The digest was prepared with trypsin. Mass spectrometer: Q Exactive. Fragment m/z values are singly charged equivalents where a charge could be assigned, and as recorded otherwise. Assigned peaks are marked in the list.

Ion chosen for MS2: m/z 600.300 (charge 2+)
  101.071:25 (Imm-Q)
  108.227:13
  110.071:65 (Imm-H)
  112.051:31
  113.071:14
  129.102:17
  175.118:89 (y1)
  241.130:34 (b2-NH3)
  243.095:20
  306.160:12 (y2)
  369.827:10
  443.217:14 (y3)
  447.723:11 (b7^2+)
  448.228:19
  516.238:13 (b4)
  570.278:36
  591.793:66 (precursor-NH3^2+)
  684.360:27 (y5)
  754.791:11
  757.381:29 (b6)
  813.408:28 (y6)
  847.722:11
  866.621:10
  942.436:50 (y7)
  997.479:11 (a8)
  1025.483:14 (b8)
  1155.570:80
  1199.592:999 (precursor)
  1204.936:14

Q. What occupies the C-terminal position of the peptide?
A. Arginine [R].

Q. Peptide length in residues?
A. 9 residues long.

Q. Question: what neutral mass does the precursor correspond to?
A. 1198.585 Da = 2 × (m/z − 1.00728).

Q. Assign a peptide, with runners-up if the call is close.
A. TREEIQHMR, 99%

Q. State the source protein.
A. Pyruvate dehydrogenase E1 component subunit alpha (DASC09_014810, A0AAV5QHQ6, Saccharomycopsis crataegensis), residues 305 to 313.

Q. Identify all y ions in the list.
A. y1, y2, y3, y5, y6 and y7.

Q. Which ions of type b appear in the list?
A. b4, b6, b7 and b8.

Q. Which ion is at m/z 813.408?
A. That peak, m/z 813.408, is y6: the last 6 residues (EIQHMR), charge 1+.